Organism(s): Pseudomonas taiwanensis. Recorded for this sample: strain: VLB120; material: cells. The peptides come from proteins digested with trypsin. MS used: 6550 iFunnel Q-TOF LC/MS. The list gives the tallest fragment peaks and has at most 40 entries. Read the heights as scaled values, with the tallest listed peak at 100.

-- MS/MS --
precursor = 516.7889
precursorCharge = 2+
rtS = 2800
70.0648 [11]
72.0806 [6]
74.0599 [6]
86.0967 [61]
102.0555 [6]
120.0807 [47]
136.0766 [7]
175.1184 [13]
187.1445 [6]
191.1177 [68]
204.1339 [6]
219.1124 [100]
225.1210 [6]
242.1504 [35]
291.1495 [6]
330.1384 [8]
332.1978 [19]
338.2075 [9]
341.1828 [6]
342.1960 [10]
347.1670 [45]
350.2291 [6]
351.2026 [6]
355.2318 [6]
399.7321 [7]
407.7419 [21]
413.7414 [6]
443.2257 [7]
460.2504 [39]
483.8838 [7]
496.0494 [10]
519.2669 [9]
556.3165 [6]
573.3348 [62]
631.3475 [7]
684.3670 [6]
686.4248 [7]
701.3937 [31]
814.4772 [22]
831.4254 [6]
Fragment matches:
86.10 immonium L/I
120.08 immonium F
175.12 y1
191.12 a2
219.11 b2
242.15 int. LQ
330.14 y3-NH3
332.20 b3
342.20 y6-H2O^2+
347.17 y3
351.20 y6^2+
355.23 int. LQL
407.74 y7^2+
443.23 b4-NH3
460.25 b4
556.32 b5-NH3
573.33 b5
684.37 y6-NH3
686.42 b6
701.39 y6
814.48 y7
Assignment: AFLQLLGDR
Chance of being right: 0.99
Next best: n/a
Modifications: none
Monoisotopic mass: 1031.5764 Da
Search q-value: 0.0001
Taxon: Pseudomonas taiwanensis
Residues the ladder does not order: A1-F2, G7-D8